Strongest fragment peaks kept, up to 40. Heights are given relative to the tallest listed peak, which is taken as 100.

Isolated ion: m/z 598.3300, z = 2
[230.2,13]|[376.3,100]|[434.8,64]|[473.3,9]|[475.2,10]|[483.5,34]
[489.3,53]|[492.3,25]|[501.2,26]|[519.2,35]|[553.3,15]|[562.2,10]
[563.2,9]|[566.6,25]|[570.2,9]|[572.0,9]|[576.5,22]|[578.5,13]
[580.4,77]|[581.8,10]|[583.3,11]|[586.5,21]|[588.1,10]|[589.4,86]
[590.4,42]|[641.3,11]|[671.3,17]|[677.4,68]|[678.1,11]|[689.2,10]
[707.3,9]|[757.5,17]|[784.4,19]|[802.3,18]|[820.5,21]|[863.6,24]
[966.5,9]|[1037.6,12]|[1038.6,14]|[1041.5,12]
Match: STGSWSTLK[+229.1629]
Confidence: very strong
Alternative assignments: none
Theoretical neutral mass: 1194.6447 Da | Precursor error: +0.6 ppm | Bond coverage: 4 of 8 | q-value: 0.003 | Observed mass: 1194.645 Da | Residues whose order the peaks leave open: S1-S4, S6-T7
What each peak is:
[230.2,13] unknown|[376.3,100] y1+|[434.8,64] unknown|[473.3,9] unknown|[475.2,10] unknown|[483.5,34] unknown
[489.3,53] y2+|[492.3,25] unknown|[501.2,26] b5-H2O+|[519.2,35] b5+|[553.3,15] unknown|[562.2,10] unknown
[563.2,9] unknown|[566.6,25] unknown|[570.2,9] unknown|[572.0,9] unknown|[576.5,22] unknown|[578.5,13] unknown
[580.4,77] unknown|[581.8,10] unknown|[583.3,11] unknown|[586.5,21] unknown|[588.1,10] b6-H2O+|[589.4,86] precursor-H2O++
[590.4,42] unknown|[641.3,11] unknown|[671.3,17] unknown|[677.4,68] y4+|[678.1,11] unknown|[689.2,10] b7-H2O+
[707.3,9] b7+|[757.5,17] unknown|[784.4,19] unknown|[802.3,18] b8-H2O+|[820.5,21] b8+|[863.6,24] y5+
[966.5,9] unknown|[1037.6,12] unknown|[1038.6,14] unknown|[1041.5,12] unknown

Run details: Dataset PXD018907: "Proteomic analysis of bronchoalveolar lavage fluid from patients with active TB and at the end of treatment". This sample is of Homo sapiens origin. Conditions of this sample: material: bronchoalveolar lavage fluid supernatant; mixed groups: active TB pretreatment and end of treatment in one TMT set; extract: albumin and IgG depleted, C18 StageTip fractionated peptides; fraction: fraction 4. For digestion, trypsin was used. Peptides were fragmented with CID and the spectra were recorded on Orbitrap Fusion Lumos. Expect fragment mass errors of up to 0.5 m/z.